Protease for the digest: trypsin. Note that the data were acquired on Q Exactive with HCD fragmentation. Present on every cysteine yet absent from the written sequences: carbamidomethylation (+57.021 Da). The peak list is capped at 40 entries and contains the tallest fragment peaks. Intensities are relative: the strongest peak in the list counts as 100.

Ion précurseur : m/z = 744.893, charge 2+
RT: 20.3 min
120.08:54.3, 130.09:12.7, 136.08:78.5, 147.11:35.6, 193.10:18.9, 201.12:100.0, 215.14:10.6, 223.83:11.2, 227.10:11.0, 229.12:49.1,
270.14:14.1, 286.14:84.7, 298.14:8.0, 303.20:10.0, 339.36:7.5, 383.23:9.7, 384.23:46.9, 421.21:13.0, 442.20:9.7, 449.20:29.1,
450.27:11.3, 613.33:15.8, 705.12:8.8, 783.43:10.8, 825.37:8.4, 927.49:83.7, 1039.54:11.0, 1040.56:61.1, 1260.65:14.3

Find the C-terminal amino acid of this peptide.
K, lysine.

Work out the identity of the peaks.
- 147.11: y1
- 303.20: y3
- 450.27: y4
- 613.33: y5
- 783.43: y7
- 927.49: y9
- 1040.56: y10
- 1260.65: y12
- 229.12: b2
- 286.14: b3
- 449.20: b4
- 130.09: y1-NH3
- 201.12: a2
- 421.21: a4
- 120.08: imm. F
- 136.08: imm. Y

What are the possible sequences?
#1 DIGYLGSGIYFGVK, high, 99%

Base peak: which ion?
m/z 201.12 is a2: the first 2 residues (DI), charge 1+, minus CO.

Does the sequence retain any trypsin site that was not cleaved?
Zero.

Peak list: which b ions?
b2, b3 and b4.

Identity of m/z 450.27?
That's y4 at m/z 450.27, in other words the last 4 residues (FGVK), charge 1+.